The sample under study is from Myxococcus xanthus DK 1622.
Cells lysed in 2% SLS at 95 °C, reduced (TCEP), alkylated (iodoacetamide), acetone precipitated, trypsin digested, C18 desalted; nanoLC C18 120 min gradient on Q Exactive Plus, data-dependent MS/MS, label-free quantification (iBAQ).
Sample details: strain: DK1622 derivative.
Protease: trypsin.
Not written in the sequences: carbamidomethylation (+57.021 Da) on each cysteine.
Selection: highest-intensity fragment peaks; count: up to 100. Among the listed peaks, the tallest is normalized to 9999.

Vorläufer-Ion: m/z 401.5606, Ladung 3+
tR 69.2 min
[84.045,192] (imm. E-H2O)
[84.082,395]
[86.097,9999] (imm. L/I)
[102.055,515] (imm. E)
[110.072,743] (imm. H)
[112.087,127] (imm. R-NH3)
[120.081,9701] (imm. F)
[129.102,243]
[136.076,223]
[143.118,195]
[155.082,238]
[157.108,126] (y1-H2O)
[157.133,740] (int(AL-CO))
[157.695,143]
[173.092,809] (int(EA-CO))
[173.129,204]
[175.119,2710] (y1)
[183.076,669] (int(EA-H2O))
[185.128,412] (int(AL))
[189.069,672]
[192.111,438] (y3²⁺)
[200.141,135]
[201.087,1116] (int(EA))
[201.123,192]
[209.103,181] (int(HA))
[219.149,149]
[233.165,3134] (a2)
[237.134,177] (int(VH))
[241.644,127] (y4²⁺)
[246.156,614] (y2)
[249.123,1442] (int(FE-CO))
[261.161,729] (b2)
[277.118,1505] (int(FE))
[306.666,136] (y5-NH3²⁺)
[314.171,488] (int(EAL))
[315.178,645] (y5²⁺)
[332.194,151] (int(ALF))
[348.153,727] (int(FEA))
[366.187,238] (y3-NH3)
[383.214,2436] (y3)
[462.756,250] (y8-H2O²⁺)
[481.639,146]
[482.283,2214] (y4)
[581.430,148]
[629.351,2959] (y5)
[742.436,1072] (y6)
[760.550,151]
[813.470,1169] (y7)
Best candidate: LFEALFVHAR [99%]
Mass error: -0.7 ppm
Source protein: Uncharacterized protein (MXAN_4281, Q1D4G7)
Location: 247-256
Taxon: Myxococcus xanthus